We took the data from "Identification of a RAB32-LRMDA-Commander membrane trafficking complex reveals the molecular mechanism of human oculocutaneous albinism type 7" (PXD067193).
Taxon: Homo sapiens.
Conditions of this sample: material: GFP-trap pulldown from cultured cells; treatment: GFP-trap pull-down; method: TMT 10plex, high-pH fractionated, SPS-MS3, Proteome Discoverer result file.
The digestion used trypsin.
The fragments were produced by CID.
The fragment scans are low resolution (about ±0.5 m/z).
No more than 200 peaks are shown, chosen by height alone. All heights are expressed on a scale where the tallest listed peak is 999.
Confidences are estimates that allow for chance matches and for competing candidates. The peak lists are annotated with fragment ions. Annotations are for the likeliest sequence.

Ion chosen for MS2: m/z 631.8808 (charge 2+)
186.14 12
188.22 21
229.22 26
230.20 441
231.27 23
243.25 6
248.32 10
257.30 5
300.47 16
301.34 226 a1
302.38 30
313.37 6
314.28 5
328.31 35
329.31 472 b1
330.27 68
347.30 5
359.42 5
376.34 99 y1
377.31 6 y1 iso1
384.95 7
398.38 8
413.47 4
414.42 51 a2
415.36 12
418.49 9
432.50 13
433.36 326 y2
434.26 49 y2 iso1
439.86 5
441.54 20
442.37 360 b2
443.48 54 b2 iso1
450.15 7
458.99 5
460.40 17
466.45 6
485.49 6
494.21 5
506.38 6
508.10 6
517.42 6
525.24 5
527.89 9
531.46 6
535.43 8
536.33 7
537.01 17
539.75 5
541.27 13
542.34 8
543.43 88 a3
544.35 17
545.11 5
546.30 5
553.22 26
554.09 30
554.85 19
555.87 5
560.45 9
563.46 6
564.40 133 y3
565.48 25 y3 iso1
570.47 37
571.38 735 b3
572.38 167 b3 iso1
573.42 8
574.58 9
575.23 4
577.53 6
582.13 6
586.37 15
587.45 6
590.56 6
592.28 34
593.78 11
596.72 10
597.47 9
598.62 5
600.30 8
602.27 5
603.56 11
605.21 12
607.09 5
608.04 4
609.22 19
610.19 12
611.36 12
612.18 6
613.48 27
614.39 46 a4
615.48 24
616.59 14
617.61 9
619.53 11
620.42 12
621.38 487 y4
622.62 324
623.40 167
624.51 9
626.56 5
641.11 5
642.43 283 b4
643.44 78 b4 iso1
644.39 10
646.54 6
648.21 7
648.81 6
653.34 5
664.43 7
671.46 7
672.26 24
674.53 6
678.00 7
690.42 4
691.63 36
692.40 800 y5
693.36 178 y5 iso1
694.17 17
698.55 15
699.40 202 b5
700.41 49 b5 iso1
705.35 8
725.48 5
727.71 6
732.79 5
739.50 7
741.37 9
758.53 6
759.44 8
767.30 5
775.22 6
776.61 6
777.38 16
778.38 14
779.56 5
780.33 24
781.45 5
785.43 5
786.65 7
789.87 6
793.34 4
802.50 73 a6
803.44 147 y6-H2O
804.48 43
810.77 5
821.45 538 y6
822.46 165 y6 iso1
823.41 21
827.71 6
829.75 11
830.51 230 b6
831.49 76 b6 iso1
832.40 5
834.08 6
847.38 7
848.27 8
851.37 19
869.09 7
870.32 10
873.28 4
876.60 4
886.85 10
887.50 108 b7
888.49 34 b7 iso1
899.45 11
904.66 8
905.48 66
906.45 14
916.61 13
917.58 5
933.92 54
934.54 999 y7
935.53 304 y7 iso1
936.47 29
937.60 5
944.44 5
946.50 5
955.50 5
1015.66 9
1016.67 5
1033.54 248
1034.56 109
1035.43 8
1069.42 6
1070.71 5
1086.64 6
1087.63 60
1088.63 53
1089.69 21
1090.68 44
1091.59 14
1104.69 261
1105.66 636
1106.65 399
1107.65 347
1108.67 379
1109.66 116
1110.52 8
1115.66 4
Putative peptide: (tmt)-VLEAGMGK(tmt)
Certainty: confident, 99%
PTMs: a TMT 6/10/11-plex tag on the N-terminus and a TMT 6/10/11-plex tag on K8 | Error: +0.0 ppm | Intensity explained: 59% | Bond coverage: 7 of 7 | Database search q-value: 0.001 | Protein match: Protein deacetylase HDAC6 (HDAC6, Q9UBN7) | Precursor neutral mass: 1261.747 Da